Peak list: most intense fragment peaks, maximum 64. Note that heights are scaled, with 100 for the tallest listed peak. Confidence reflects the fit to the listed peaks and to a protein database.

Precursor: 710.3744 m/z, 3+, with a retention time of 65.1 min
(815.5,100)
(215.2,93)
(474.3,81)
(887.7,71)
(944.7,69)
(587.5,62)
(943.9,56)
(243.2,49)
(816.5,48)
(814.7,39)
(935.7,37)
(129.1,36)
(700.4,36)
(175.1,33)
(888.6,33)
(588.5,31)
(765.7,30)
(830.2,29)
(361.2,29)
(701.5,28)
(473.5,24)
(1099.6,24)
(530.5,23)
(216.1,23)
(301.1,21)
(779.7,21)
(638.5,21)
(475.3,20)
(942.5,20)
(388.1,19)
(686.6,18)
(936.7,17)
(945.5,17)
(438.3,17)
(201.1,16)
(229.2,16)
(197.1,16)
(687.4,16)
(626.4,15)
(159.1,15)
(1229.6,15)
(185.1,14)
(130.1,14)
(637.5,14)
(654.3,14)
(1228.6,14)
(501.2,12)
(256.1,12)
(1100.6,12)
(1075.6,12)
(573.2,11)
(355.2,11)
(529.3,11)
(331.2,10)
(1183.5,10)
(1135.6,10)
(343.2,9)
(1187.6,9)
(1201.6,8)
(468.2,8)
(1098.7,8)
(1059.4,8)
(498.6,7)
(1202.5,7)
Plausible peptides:
1. EIIDNTSKENGIDIILADR - 99%
PTMs: none | Formula: C90H153N25O34 | Monoisotopic mass: 2128.1012 Da | Error: +0.1 ppm | Matched intensity: 51% | Bonds covered: 13 of 18 | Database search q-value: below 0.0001 | Species: Mus musculus | Observed mass: 2128.101 Da | Order not fixed by the main ion series: E1-I2, N5-K8, A17-D18
Ions assigned: y1 = 175.1, y3 = 361.2, y4 = 474.3, y5 = 587.5, y6 = 700.4, y7 = 815.5, y10 = 1099.6, y11 = 1228.6, y15^2 = 830.2, y16^2 = 887.7, y17^2 = 943.9, b2 = 243.2, b10^2 = 573.2, b11 = 1201.6, y3-18 = 343.2, a2 = 215.2, y4+i = 475.3, y5+i = 588.5, y7+i = 816.5, y10+i = 1100.6, b11+i = 1202.5

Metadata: The sample analysed here came from Mus musculus. Conditions of this sample: strain: TX1072 female embryonic stem cell line or derived clone; material: embryonic stem cell nuclear extract; extract: anti-FLAG immunoprecipitation, on-bead digest. Protein cleavage by trypsin. The fragmentation method was HCD, and the measurements were made on Orbitrap Fusion. Fragments were measured at unit resolution, so match them within 0.5 m/z.